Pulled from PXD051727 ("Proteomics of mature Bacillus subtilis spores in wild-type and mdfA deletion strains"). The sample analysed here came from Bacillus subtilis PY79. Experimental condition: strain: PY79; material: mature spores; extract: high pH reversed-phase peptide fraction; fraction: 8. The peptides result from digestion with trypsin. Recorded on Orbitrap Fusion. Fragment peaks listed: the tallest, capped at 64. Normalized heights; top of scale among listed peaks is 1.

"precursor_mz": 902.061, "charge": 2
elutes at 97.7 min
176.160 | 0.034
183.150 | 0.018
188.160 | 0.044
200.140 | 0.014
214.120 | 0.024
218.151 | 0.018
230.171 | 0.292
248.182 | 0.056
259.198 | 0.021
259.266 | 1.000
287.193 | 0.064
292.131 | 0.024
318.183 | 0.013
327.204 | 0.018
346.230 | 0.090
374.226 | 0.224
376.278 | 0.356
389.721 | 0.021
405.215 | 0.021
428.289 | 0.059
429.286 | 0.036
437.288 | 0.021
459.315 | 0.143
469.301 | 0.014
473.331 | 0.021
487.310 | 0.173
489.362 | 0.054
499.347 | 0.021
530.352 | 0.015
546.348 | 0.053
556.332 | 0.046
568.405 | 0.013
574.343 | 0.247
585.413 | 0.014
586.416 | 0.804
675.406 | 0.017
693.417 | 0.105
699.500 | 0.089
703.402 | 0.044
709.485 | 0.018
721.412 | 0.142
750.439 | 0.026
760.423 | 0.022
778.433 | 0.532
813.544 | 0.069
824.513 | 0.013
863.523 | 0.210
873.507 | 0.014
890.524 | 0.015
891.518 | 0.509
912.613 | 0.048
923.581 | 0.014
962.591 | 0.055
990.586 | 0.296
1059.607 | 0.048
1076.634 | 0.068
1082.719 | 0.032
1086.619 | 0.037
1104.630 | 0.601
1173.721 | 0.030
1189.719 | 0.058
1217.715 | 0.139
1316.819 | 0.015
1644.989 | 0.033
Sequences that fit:
1) (tmt)-GSISFGLVNIPIK(tmt) (99%)
PTMs: a TMT 6/10/11-plex tag on the N-terminus and a TMT 6/10/11-plex tag on K13 | Chemical formula: C79[13C]8H145N17[15N]2O21 | Cleavages seen: 12 of 12 | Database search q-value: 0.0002 | Protein: Non-homologous end joining protein Ku (ku, O34859) | Organism: Bacillus subtilis | Precursor neutral mass: 1802.107 Da | Residues whose order the peaks leave open: none
Identified fragments: 376.28 -> y(1), 489.36 -> y(2), 586.42 -> y(3), 699.50 -> y(4), 813.54 -> y(5), 912.61 -> y(6), 1082.72 -> y(8), 1316.82 -> y(10), 287.19 -> b(1), 374.23 -> b(2), 487.31 -> b(3), 574.34 -> b(4), 721.41 -> b(5), 778.43 -> b(6), 891.52 -> b(7), 990.59 -> b(8), 1104.63 -> b(9), 1217.72 -> b(10), 568.41 -> y(3)-H2O, 469.30 -> b(3)-H2O, 556.33 -> b(4)-H2O, 703.40 -> b(5)-H2O, 760.42 -> b(6)-H2O, 873.51 -> b(7)-H2O, 1086.62 -> b(9)-H2O, 259.20 -> a(1), 346.23 -> a(2), 459.32 -> a(3), 546.35 -> a(4), 693.42 -> a(5), 750.44 -> a(6), 863.52 -> a(7), 962.59 -> a(8), 1076.63 -> a(9), 1189.72 -> a(10), 214.12 -> VN internal, 292.13 -> SFG internal, 318.18 -> FGL internal, 327.20 -> LVN internal, 405.22 -> ISFG internal, 230.17 -> intact tag